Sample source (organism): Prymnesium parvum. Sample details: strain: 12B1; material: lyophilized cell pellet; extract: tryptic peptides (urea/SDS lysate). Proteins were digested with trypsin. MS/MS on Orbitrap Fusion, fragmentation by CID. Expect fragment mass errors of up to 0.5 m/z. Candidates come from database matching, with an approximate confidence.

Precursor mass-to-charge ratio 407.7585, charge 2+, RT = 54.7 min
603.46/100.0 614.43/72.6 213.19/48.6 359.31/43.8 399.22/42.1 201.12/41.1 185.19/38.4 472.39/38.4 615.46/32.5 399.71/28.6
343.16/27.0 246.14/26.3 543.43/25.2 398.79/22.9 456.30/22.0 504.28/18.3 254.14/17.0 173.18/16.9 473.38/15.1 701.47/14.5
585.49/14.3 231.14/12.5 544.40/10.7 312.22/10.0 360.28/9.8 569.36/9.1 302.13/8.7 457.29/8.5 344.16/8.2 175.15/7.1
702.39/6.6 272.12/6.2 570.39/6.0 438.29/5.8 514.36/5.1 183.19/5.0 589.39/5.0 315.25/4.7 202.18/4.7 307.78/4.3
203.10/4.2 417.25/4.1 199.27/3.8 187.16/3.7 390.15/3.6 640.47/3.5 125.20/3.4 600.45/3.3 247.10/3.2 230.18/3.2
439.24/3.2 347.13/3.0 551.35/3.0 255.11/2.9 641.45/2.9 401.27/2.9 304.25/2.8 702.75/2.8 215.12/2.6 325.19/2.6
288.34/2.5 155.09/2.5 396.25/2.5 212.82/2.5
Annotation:
175.15 y1 +R
246.14 y2 +A
359.31 y3 +L
472.39 y4 +I
543.43 y5 +A
614.43 y6 +A
701.47 y7 +S
201.12 b2 +LS
343.16 b4 +AA
456.30 b5 +I
569.36 b6 +L
640.47 b7 +A
183.19 b2-H2O
254.14 b3-H2O
325.19 b4-H2O
438.29 b5-H2O
551.35 b6-H2O
173.18 a2
315.25 a4
399.22 precursor-H2O++
360.28 y3 13C
457.29 b5 13C
473.38 y4 13C
544.40 y5 13C
615.46 y6 13C
702.39 y7 13C
Sequence: LSAAILAR (0.99)
Chemical formula: C36H67N11O10 | Mass error: -5.9 ppm | Bond coverage: 7 of 7 | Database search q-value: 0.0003 | Species: Prymnesium parvum | Precursor neutral mass: 813.502 Da | Order not shown by the fragments: none